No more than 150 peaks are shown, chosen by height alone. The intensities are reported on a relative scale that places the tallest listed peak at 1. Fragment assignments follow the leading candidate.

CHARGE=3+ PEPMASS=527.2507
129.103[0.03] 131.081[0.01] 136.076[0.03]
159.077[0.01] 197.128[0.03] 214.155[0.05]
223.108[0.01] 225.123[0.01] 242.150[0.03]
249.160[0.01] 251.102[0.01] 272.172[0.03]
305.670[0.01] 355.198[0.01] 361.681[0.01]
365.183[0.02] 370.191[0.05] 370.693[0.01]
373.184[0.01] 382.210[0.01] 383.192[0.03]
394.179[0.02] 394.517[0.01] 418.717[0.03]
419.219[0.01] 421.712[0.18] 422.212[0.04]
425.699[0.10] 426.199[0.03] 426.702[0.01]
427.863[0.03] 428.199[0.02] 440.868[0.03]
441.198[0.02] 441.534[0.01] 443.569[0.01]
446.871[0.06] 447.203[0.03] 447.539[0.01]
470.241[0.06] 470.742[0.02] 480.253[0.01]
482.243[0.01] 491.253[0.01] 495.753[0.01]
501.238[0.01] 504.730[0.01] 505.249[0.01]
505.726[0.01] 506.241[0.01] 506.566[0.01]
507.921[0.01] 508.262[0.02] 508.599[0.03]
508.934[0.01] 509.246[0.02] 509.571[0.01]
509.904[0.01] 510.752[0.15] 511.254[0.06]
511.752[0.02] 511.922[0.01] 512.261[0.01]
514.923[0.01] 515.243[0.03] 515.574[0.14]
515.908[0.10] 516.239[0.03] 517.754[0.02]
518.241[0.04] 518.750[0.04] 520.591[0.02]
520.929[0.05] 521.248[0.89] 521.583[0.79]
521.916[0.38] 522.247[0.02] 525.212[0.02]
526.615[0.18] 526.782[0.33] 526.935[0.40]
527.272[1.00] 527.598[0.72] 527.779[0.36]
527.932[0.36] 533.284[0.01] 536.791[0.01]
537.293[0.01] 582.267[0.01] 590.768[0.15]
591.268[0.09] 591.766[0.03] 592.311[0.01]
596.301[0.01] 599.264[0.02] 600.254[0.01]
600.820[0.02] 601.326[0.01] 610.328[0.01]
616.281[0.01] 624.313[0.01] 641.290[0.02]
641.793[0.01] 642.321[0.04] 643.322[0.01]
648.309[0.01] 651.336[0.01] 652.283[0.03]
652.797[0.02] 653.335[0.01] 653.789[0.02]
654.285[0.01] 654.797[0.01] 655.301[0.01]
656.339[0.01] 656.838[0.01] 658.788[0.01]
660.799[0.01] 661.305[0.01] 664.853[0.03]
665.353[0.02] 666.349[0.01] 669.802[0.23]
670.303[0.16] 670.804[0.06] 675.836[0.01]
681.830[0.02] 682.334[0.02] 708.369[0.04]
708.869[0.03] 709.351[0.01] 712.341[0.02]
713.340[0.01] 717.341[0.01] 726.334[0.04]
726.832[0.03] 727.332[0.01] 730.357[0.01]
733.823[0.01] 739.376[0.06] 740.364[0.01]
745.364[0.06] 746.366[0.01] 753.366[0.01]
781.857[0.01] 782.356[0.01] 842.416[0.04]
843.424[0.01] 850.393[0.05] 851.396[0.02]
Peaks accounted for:
p-H2O 3+ 521.25
p-H2O 3+ M+1 521.58
p-H2O 3+ M+2 521.92
y12 2+ 669.80
y12 2+ M+1 670.30
y10 2+ 590.77
y9 2+ 510.75
y7 2+ 425.70
y10 2+ M+1 591.27
y12 2+ M+2 670.80
y9 2+ M+1 511.25
y12 3+ 446.87
y7 850.39
a2 214.16
y7 2+ M+1 426.20
y1-H2O 129.10
GTKC[+57.0215] internal 447.20
b4-NH3 383.19
b2 242.15
y10 2+ M+2 591.77
y11 3+ 427.86
y11 2+ 641.29
b6-H2O 599.26
p-H2O 3+ M+3 522.25
b7-H2O 712.34
y9 2+ M+2 511.75
y7 M+1 851.40
C[+57.0215]GLP internal 428.20
b2-NH3 225.12
y11 2+ M+1 641.79
GT-CO internal 131.08
y7 2+ M+2 426.70
y12-H2O 2+ 660.80
b4-H2O 382.21
y8 2+ 482.24
y12-H2O 2+ M+1 661.31
b7-H2O M+1 713.34
b7 730.36
GT internal 159.08
y13-H2O 2+ 717.34
Best candidate: QIGTC[+57.0215]GLPGTKC[+57.0215]C[+57.0215]K
Certainty: very strong
Other possibilities: none close
Mods: carbamidomethylation on C5, carbamidomethylation on C12 and carbamidomethylation on C13
Mass error: -0.9 ppm
Explained intensity: 40%
Bonds covered: 6 of 13
Precursor neutral mass: 1578.730 Da

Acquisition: Sample details: run type: standard. The fragmentation method was HCD. Material: synthetic peptides.